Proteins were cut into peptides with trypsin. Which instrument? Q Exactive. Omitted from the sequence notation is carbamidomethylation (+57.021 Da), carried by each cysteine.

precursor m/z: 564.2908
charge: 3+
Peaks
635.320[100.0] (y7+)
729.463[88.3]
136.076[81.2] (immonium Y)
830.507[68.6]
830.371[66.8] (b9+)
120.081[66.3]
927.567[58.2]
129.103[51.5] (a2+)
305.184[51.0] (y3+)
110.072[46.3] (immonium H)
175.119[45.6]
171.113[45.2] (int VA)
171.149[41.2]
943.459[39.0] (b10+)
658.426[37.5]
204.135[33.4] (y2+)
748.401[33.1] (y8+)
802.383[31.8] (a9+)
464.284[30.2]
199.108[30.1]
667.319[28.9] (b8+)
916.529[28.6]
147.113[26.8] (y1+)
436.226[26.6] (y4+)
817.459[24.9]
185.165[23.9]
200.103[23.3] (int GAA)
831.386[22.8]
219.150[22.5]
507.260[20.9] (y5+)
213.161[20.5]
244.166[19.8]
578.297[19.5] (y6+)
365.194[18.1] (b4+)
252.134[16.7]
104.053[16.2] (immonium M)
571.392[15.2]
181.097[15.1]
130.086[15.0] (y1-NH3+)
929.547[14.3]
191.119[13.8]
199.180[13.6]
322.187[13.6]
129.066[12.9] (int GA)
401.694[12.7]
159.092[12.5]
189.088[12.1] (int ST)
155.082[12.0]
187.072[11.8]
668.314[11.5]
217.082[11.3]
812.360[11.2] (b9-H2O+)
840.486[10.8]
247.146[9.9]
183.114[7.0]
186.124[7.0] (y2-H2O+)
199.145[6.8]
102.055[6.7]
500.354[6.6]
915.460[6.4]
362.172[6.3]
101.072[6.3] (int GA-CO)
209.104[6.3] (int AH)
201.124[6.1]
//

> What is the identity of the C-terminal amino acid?
Lysine, symbol K.

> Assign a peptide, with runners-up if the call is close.
GVAHSTGGYLLGAAMTGK
Match probability: 99%